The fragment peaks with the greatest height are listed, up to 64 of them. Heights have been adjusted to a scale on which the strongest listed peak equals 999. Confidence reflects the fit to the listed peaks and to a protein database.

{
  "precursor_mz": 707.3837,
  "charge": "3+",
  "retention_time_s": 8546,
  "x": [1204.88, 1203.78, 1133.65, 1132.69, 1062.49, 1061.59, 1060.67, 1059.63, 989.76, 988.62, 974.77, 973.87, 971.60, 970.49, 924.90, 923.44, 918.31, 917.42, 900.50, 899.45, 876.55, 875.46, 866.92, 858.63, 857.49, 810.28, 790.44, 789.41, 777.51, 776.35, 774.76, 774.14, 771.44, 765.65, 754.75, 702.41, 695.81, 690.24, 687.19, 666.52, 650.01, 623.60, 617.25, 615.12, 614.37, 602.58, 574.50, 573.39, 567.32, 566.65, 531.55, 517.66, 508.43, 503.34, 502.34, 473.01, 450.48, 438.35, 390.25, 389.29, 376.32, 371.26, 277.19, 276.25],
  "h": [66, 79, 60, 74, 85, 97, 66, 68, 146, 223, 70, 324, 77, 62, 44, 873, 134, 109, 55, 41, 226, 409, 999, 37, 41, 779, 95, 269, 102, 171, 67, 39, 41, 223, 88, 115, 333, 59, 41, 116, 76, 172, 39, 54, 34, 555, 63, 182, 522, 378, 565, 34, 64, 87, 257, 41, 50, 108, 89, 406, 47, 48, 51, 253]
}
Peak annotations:
| m/z | ion |
|---|---|
| 276.25 | y2 |
| 389.29 | y3 |
| 502.34 | y4 |
| 573.39 | y5 |
| 702.41 | y6 |
| 789.41 | y7 |
| 917.42 | y8 |
| 988.62 | y9 |
| 1059.63 | y10 |
| 623.60 | y11++ |
| 776.35 | b6 |
| 875.46 | b7 |
| 438.35 | b7++ |
| 1061.59 | b8 |
| 1132.69 | b9 |
| 566.65 | b9++ |
| 1203.78 | b10 |
| 602.58 | b10++ |
| 666.52 | b11++ |
| 810.28 | b14++ |
| 866.92 | b15++ |
| 923.44 | b16++ |
| 973.87 | b17++ |
| 371.26 | y3-H2O |
| 771.44 | y7-H2O |
| 899.45 | y8-H2O |
| 900.50 | y8-NH3 |
| 970.49 | y9-H2O |
| 614.37 | y11-H2O++ |
| 765.65 | b13-H2O++ or y14++ |
| 390.25 | y3 iso1 |
| 503.34 | y4 iso1 |
| 574.50 | y5 iso1 |
| 777.51 | b6 iso1 |
| 790.44 | y7 iso1 |
| 876.55 | b7 iso1 |
| 989.76 | y9 iso1 |
| 1133.65 | b9 iso1 |
| 1204.88 | b10 iso1 |
ID: [+229.1629]-AAAFGEVWAAQSEALLTR, probability 99%
PTMs: a TMT 6/10/11-plex tag on the N-terminus | Precursor error: +1.3 ppm | Intensity explained: 76% | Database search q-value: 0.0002 | Protein match: HCaRG protein (PAPYR_11844, A0ABQ8U8F7) | Taxon: Paratrimastix pyriformis | Order not fixed by the main ion series: A1-E6

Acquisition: Derived from Paratrimastix pyriformis. Proteolysis was carried out with trypsin. The mass spectrometer used was Orbitrap Fusion, with CID as the fragmentation method. Fragment tolerance: 0.5 m/z.